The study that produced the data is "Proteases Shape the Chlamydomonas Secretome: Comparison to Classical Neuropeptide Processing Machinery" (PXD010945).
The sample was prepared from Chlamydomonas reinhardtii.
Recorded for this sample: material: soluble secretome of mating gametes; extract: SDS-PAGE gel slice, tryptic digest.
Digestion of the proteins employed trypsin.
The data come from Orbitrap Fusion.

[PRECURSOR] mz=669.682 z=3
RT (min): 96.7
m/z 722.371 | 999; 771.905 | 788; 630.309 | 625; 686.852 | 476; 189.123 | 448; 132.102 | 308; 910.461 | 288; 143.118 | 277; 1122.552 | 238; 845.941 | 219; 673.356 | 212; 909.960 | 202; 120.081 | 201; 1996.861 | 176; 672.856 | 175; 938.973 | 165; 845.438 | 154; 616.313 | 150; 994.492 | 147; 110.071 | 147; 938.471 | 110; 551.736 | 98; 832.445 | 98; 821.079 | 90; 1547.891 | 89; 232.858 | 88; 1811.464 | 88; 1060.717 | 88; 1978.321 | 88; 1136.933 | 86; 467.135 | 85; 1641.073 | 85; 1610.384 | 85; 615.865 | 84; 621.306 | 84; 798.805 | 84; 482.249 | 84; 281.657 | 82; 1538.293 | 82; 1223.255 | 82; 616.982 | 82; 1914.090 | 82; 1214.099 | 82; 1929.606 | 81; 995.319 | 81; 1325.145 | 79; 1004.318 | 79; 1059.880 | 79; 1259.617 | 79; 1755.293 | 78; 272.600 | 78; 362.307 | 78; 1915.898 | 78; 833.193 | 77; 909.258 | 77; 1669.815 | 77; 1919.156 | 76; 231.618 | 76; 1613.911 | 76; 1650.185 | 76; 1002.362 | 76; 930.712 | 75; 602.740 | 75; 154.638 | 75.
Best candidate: IRHEETLDQHLAVFEGL - 99%
PTMs: none
Molecular formula: C89H139N25O28
Share of listed intensity explained: 57%
Bonds covered: 9 of 16
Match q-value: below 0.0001
Protein's organism: Chlamydomonas reinhardtii
Fragment ions:
| m/z | ion |
|---|---|
| 722.371 | b12²⁺ |
| 771.905 | b13²⁺ |
| 630.309 | b10²⁺ |
| 686.852 | b11²⁺ |
| 189.123 | y2 |
| 132.102 | y1 |
| 910.461 | b15²⁺ 13C |
| 1122.552 | b9 |
| 845.941 | b14²⁺ 13C |
| 909.960 | b15²⁺ |
| 120.081 | imm F |
| 938.973 | b16²⁺ 13C |
| 845.438 | b14²⁺ |
| 994.492 | b8 |
| 110.071 | imm H |
| 938.471 | b16²⁺ |
| 621.306 | b10-H2O²⁺ |
| 1259.617 | b10 |